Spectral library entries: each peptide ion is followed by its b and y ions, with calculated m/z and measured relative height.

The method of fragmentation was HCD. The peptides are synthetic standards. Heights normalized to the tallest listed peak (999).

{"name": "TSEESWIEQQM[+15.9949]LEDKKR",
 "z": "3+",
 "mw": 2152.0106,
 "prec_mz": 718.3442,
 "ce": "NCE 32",
 "ions": [[175.119,524,"y1"],[189.087,999,"b2"],[216.158,44,"y3^2"],[273.672,15,"y4^2"],[303.214,202,"y2"],[318.130,206,"b3"],[394.735,26,"y6^2"],[431.309,576,"y3"],[447.172,136,"b4"],[468.253,39,"y7^2"],[532.282,79,"y8^2"],[534.204,46,"b5"],[546.336,294,"y4"],[596.311,221,"y9^2"],[660.832,749,"y10^2"],[675.378,257,"y5"],[717.375,836,"y11^2"],[720.284,33,"b6"],[788.462,232,"y6"],[810.414,503,"y12^2"],[833.368,13,"b7"],[853.930,724,"y13^2"],[918.451,448,"y14^2"],[935.498,160,"y7"],[982.973,390,"y15^2"],[1026.489,153,"y16^2"],[1063.556,141,"y8"],[1191.615,133,"y9"],[1320.658,211,"y10"],[1433.742,60,"y11"],[1619.821,14,"y12"]]}

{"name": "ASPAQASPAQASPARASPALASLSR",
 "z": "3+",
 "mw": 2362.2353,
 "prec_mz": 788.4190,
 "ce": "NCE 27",
 "ions": [[159.076,25,"b2"],[175.119,12,"y1"],[256.129,42,"b3"],[262.151,3,"y2"],[327.166,84,"b4"],[407.743,10,"y8^2"],[455.225,198,"b5"],[462.267,5,"y4"],[526.262,81,"b6"],[533.304,5,"y5"],[564.828,6,"y11^2"],[613.294,45,"b7"],[646.388,3,"y6"],[648.873,49,"y13^2"],[692.389,65,"y14^2"],[696.355,14,"b15^2"],[710.347,3,"b8"],[717.425,3,"y7"],[727.907,87,"y15^2"],[775.390,4,"b17^2"],[791.937,38,"y16^2"],[814.478,40,"y8"],[827.455,36,"y17^2"],[875.982,999,"y18^2"],[901.510,8,"y9"],[909.442,9,"b10"],[919.498,816,"y19^2"],[955.016,811,"y20^2"],[972.547,6,"y10"],[980.480,5,"b11"],[1019.045,410,"y21^2"],[1054.564,179,"y22^2"],[1067.512,3,"b12"],[1095.069,3,"b24^2"],[1103.090,75,"y23^2"]]}

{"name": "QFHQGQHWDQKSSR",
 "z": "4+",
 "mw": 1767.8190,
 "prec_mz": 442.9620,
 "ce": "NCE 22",
 "ions": [[175.095,24,"y3^2"],[239.143,43,"y4^2"],[262.151,24,"y2"],[303.172,999,"y5^2"],[348.505,38,"y8^3"],[349.183,285,"y3"],[360.685,18,"y6^2"],[410.199,64,"y10^3"],[413.193,20,"b3"],[452.885,83,"y11^3"],[453.725,76,"y7^2"],[477.278,19,"y4"],[498.571,267,"y12^3"],[522.255,102,"y8^2"],[547.594,144,"y13^3"],[582.752,473,"b9^2"],[614.794,15,"y10^2"]]}

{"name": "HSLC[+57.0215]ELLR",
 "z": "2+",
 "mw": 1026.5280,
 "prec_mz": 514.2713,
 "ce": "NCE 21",
 "ions": [[175.119,130,"y1"],[225.098,755,"b2"],[338.182,74,"b3"],[401.287,89,"y3"],[498.213,35,"b4"],[530.330,57,"y4"],[627.255,87,"b5"],[690.360,195,"y5"],[740.340,46,"b6"],[803.444,757,"y6"],[853.424,88,"b7"],[890.476,999,"y7"]]}

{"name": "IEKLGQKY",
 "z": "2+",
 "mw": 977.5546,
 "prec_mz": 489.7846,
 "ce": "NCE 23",
 "ions": [[182.081,196,"y1"],[243.134,577,"b2"],[310.176,126,"y2"],[368.721,503,"y6^2"],[371.229,108,"b3"],[399.248,624,"b7^2"],[433.243,292,"y7^2"],[438.235,57,"y3"],[484.313,198,"b4"],[495.256,397,"y4"],[541.334,33,"b5"],[608.340,467,"y5"],[669.393,130,"b6"],[736.435,999,"y6"],[797.488,228,"b7"],[865.478,368,"y7"]]}

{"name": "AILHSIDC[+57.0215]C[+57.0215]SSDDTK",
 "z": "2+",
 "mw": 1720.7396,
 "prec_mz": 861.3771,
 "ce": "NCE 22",
 "ions": [[248.160,800,"y2"],[363.187,158,"y3"],[435.271,582,"b4"],[522.303,233,"b5"],[635.388,105,"b6"],[712.774,999,"y12^2"],[750.414,487,"b7"],[769.317,936,"y13^2"],[825.859,129,"y14^2"],[972.340,345,"y8"],[1087.367,338,"y9"],[1200.451,267,"y10"],[1287.483,656,"y11"],[1424.542,170,"y12"],[1474.594,571,"b13"]]}

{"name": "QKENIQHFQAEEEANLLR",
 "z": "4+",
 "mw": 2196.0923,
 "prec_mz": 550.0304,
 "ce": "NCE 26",
 "ions": [[175.119,233,"y1"],[258.169,56,"y4^2"],[288.203,388,"y2"],[293.687,91,"y5^2"],[385.196,71,"b9^3"],[401.287,419,"y3"],[408.876,66,"b10^3"],[494.904,59,"b12^3"],[515.330,999,"y4"],[577.291,275,"b9^2"],[586.367,730,"y5"],[612.810,524,"b10^2"],[677.331,632,"b11^2"],[715.410,288,"y6"],[741.852,603,"b12^2"],[806.374,454,"b13^2"],[841.892,88,"b14^2"],[844.452,88,"y7"]]}

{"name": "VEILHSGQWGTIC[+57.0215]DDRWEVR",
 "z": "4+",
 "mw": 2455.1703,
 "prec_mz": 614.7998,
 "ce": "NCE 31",
 "ions": [[175.119,163,"y1"],[229.118,590,"b2"],[274.187,471,"y2"],[342.202,79,"b3"],[373.209,186,"y5^2"],[403.230,10,"y3"],[416.865,9,"y9^3"],[430.722,385,"y6^2"],[432.732,8,"b8^2"],[455.286,11,"b4"],[488.236,39,"y7^2"],[554.283,33,"b10^2"],[568.251,285,"y8^2"],[589.309,41,"y4"],[592.345,45,"b5"],[624.793,221,"y9^2"],[667.971,605,"y16^3"],[675.317,315,"y10^2"],[679.377,31,"b6"],[703.828,999,"y11^2"],[705.666,128,"y17^3"],[736.399,36,"b7"],[743.360,262,"y18^3"],[745.410,64,"y5"],[786.375,235,"y19^3"],[796.867,427,"y12^2"],[860.437,35,"y6"],[860.897,54,"y13^2"],[864.457,239,"b8"],[889.407,278,"y14^2"],[932.923,698,"y15^2"],[934.441,126,"b16^2"],[1001.453,241,"y16^2"],[1027.481,41,"b17^2"],[1057.995,50,"y17^2"]]}

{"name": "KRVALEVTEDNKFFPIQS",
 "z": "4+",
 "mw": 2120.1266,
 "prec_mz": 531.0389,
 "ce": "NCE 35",
 "ions": [[106.050,686,"y1"],[234.108,270,"y2"],[284.700,63,"b5^2"],[349.221,272,"b6^2"],[398.756,452,"b7^2"],[444.245,113,"y4"],[449.279,184,"b8^2"],[510.947,332,"b13^3"],[513.801,175,"b9^2"],[559.970,225,"b14^3"],[568.393,111,"b5"],[571.314,204,"b10^2"],[591.314,59,"y5"],[592.321,60,"b15^3"],[628.336,183,"b11^2"],[692.383,548,"b12^2"],[697.436,472,"b6"],[765.917,999,"b13^2"],[796.504,276,"b7"],[839.452,883,"b14^2"],[944.520,82,"b16^2"]]}

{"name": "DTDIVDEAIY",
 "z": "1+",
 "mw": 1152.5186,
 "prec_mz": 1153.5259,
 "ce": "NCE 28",
 "ions": [[182.081,12,"y1"],[217.082,70,"b2"],[295.165,49,"y2"],[332.109,671,"b3"],[366.202,6,"y3"],[445.193,952,"b4"],[495.245,13,"y4"],[544.261,554,"b5"],[610.272,9,"y5"],[659.288,163,"b6"],[709.340,11,"y6"],[788.331,407,"b7"],[859.368,999,"b8"],[972.452,100,"b9"]]}

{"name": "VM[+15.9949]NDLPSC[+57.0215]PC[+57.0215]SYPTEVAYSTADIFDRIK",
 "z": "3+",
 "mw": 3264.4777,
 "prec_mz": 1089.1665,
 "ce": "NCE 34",
 "ions": [[147.113,34,"y1"],[247.111,638,"b2"],[361.154,120,"b3"],[416.298,476,"y3"],[476.181,999,"b4"],[531.325,83,"y4"],[539.798,30,"y9^2"],[583.314,72,"y10^2"],[589.265,201,"b5"],[678.393,160,"y5"],[700.364,24,"y12^2"],[791.477,383,"y6"],[906.504,122,"y7"],[913.470,118,"y16^2"],[933.380,40,"b8"],[977.541,145,"y8"],[1078.589,130,"y9"],[1118.533,31,"y19^2"],[1165.621,297,"y10"],[1167.060,156,"y20^2"],[1247.075,42,"y21^2"],[1290.591,32,"y22^2"],[1328.684,244,"y11"],[1339.117,125,"y23^2"],[1399.722,312,"y12"],[1498.790,130,"y13"],[1627.833,60,"y14"],[1728.880,61,"y15"],[1825.933,317,"y16"]]}

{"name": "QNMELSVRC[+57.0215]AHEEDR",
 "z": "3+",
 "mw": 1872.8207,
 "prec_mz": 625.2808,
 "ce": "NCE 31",
 "ions": [[175.119,342,"y1"],[243.109,158,"b2"],[290.146,202,"y2"],[343.149,82,"y5^2"],[374.149,61,"b3"],[419.188,94,"y3"],[536.733,145,"y8^2"],[548.231,178,"y4"],[586.267,209,"y9^2"],[629.783,934,"y10^2"],[685.290,121,"y5"],[686.325,976,"y11^2"],[750.847,804,"y12^2"],[756.327,31,"y6"],[816.367,999,"y13^2"],[873.388,357,"y14^2"],[916.358,26,"y7"]]}

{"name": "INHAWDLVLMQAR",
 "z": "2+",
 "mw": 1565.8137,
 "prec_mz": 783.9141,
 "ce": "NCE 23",
 "ions": [[175.119,130,"y1"],[359.207,209,"y6^2"],[365.193,282,"b3"],[374.215,133,"y3"],[436.230,402,"b4"],[505.255,176,"y4"],[618.339,163,"y5"],[622.310,205,"b5"],[670.351,999,"y11^2"],[717.408,159,"y6"],[727.372,192,"y12^2"],[737.337,232,"b6"],[830.492,163,"y7"],[850.421,120,"b7"],[945.519,332,"y8"],[949.489,216,"b8"],[1062.573,145,"b9"],[1131.598,575,"y9"],[1193.614,123,"b10"],[1202.635,440,"y10"]]}

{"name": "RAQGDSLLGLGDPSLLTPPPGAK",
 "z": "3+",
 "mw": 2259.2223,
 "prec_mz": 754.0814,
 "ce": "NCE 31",
 "ions": [[147.113,44,"y1"],[283.668,17,"y6^2"],[372.224,91,"y4"],[421.230,39,"b8^2"],[449.741,56,"b9^2"],[469.277,235,"y5"],[506.283,21,"b10^2"],[528.253,84,"b5"],[539.319,111,"y11^2"],[566.330,999,"y6"],[592.307,22,"b12^2"],[615.284,67,"b6"],[667.377,360,"y7"],[684.349,33,"b14^2"],[728.369,251,"b7"],[780.461,182,"y8"],[841.453,310,"b8"],[847.957,12,"b17^2"],[893.545,70,"y9"],[898.474,487,"b9"],[980.578,80,"y10"],[1011.558,136,"b10"],[1068.580,91,"b11"],[1077.630,266,"y11"],[1183.607,668,"b12"],[1192.657,17,"y12"],[1249.679,79,"y13"],[1367.691,50,"b14"],[1480.775,21,"b15"]]}